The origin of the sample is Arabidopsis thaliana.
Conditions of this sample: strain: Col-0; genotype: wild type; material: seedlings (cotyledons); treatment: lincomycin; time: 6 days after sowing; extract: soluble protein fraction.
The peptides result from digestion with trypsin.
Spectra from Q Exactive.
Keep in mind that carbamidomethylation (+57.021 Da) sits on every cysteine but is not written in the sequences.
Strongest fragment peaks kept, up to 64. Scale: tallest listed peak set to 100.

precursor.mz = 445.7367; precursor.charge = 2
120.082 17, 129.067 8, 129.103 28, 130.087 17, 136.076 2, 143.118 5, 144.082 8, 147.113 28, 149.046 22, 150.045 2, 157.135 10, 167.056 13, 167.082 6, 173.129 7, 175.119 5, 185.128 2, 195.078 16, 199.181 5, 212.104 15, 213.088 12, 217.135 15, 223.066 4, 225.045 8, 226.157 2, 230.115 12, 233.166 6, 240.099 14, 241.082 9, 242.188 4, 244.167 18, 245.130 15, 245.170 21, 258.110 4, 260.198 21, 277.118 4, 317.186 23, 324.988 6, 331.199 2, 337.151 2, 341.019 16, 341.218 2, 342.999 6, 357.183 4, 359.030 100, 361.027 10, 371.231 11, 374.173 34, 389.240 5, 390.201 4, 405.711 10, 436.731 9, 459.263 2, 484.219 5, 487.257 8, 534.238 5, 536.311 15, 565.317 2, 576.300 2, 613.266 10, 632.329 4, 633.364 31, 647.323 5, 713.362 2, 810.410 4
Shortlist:
- QEPFELK [99%]
Elemental formula: C41H63N9O13; Mass error: +4.8 ppm; Bonds covered: 5 of 6; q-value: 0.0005; Residues whose order the peaks leave open: Q1-E2
Peak annotations: 120.082 = imm(F) | 129.103 = y1-18 | 130.087 = y1-17 | 147.113 = y1 | 230.115 = a2 | 240.099 = b2-18 | 241.082 = b2-17 | 242.188 = y2-18 | 258.110 = b2 | 260.198 = y2 | 317.186 = y5^2+ | 337.151 = b3-18 | 371.231 = y3-18 | 374.173 = internal-EPF | 389.240 = y3 | 436.731 = precursor-18^2+ | 484.219 = b4-18 | 487.257 = internal-PFEL | 536.311 = y4 | 613.266 = b5-18 | 633.364 = y5